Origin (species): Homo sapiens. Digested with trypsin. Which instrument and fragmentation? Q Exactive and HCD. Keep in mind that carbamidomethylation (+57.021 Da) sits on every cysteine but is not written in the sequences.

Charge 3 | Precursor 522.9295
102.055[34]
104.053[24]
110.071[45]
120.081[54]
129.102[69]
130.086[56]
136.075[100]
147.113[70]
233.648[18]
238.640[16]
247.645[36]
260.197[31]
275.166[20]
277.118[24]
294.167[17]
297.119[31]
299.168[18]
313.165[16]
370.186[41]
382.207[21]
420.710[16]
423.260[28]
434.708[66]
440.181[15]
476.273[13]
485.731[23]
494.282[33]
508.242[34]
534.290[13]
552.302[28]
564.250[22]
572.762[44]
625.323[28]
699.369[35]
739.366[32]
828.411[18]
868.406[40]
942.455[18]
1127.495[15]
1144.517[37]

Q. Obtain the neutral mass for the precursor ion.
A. 1565.767 Da. Working: subtract the proton mass 1.00728 from the m/z, then multiply by 3.

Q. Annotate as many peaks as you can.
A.
m/z 147.113: y1 +K
m/z 260.197: y2 +L
m/z 423.260: y3 +Y
m/z 552.302: y4 +E
m/z 699.369: y5 +F
m/z 828.411: y6 +E
m/z 942.455: y7 +N
m/z 294.167: b2 +HR
m/z 494.282: b4 +VT
m/z 247.645: b4(2+)
m/z 625.323: b5 +M
m/z 313.165: b5(2+)
m/z 739.366: b6 +N
m/z 370.186: b6(2+)
m/z 868.406: b7 +E
m/z 434.708: b7(2+)
m/z 508.242: b8(2+) +F
m/z 1144.517: b9 +E
m/z 572.762: b9(2+)
m/z 129.102: y1-H2O
m/z 130.086: y1-NH3
m/z 534.290: y4-H2O
m/z 476.273: b4-H2O
m/z 238.640: b4-H2O(2+)
m/z 1127.495: b9-NH3
m/z 564.250: b9-NH3(2+)
m/z 277.118: int. EF
m/z 440.181: int. FEY
m/z 102.055: E immonium
m/z 104.053: M immonium
m/z 110.071: H immonium
m/z 120.081: F immonium
m/z 136.075: Y immonium

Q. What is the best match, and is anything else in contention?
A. HRVTMNEFEYLK, almost certain, 99%

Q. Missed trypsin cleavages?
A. 1 altogether: after R2.